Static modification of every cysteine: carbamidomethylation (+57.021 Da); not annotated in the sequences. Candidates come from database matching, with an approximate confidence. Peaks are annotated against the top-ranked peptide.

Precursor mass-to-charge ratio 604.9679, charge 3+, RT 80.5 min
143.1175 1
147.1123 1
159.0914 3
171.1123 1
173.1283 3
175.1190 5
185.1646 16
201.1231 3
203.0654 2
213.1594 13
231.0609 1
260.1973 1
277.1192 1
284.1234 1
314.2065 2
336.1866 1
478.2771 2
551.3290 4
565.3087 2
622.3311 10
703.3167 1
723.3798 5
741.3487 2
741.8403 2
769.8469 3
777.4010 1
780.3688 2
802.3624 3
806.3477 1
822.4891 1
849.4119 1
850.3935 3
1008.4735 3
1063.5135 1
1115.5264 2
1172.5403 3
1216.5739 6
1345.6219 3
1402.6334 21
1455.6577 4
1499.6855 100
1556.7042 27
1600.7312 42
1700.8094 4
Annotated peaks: no assignments
Proposed sequence: no peptide assigned

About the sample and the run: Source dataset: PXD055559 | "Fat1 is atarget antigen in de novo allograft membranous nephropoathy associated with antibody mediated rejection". Sample source (organism): Homo sapiens. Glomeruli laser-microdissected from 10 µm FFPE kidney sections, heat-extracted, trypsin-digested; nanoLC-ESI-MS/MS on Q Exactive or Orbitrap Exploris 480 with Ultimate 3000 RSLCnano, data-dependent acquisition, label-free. Recorded for this sample: material: kidney allograft glomeruli (laser-microdissected, FFPE). Digestion of the proteins employed trypsin.